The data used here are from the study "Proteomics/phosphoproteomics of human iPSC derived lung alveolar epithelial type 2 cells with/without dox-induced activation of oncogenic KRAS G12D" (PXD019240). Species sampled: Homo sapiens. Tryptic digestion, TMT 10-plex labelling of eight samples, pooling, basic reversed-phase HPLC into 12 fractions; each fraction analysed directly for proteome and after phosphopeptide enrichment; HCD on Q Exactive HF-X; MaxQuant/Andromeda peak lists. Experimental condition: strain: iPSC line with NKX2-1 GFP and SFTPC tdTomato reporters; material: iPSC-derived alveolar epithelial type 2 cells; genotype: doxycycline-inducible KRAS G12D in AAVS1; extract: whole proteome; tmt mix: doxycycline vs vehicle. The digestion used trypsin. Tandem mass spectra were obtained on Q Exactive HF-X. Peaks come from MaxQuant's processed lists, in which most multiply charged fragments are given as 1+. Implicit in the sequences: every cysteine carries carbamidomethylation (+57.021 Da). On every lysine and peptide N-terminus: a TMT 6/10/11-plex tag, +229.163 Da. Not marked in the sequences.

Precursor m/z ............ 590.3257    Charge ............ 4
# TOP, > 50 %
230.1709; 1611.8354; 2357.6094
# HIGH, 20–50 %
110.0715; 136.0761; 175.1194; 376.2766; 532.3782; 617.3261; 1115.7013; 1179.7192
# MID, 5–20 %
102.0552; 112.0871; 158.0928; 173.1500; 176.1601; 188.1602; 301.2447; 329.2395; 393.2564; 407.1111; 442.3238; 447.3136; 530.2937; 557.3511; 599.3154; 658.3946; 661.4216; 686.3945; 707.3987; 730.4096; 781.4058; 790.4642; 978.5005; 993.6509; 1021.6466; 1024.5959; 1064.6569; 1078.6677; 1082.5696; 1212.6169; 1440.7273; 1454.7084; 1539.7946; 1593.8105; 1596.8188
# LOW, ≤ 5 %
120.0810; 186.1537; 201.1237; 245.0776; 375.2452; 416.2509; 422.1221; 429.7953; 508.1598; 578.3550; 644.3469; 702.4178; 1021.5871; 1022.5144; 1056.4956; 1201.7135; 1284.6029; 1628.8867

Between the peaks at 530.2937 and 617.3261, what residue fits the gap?
It works out to 87.0324, which fits serine (S) (residue mass 87.0320).

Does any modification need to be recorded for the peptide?
No, none to report.

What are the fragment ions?
m/z 102.0552: Imm-E
m/z 110.0715: Imm-H
m/z 230.1709: intact tag
m/z 376.2766: y1
m/z 416.2509: b1
m/z 447.3136: y2
m/z 530.2937: b2
m/z 578.3550: y3
m/z 599.3154: b3-H2O
m/z 617.3261: b3
m/z 702.4178: a4
m/z 707.3987: y4
m/z 730.4096: b4
m/z 1064.6569: y5
m/z 1201.7135: y6
m/z 1628.8867: y10

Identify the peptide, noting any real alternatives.
WNSLPSENHKEMAK
Confidence: confident

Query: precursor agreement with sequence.
The m/z calculates to 590.3265, so the error is -1.4 ppm.

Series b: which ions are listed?
b1, b2, b3 and b4.